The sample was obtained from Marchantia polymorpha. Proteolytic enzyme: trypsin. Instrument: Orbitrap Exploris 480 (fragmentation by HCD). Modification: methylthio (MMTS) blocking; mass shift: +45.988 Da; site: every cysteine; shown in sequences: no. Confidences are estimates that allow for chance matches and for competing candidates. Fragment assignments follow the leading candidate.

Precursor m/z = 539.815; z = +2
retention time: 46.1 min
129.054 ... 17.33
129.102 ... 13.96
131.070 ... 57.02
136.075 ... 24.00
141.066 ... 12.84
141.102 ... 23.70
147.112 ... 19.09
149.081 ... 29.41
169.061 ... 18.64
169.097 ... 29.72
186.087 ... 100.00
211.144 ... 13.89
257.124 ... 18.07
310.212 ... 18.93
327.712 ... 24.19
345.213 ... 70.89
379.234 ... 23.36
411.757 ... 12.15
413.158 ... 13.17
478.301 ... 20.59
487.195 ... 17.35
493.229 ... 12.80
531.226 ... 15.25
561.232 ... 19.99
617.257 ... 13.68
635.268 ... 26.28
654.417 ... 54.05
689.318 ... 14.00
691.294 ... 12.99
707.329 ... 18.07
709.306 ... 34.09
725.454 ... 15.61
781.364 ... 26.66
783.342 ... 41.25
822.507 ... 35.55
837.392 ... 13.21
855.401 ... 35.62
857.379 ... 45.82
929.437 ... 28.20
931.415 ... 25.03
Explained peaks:
147.112,y1 +K
345.213,y3 +PT
654.417,y6 +PLV
327.712,y6^2
725.454,y7 +A
822.507,y8 +P
411.757,y8^2
186.087,b2 +AN
257.124,b3 +A
129.102,y1-H2O
169.061,b2-NH3
310.212,int(PLV)
379.234,int(PAPL)
478.301,int(PAPLV)
Top candidate: ANAPAPLVPTK, 99%
Mods: none | Chemical formula: C49H83N13O14 | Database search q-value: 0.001 | Protein match: DNA-binding protein RHL1 (AXG93_473s1080, A0A176W2G0) | Position in protein: 40-50 | Taxon: Marchantia polymorpha | Neutral mass: 1077.615 Da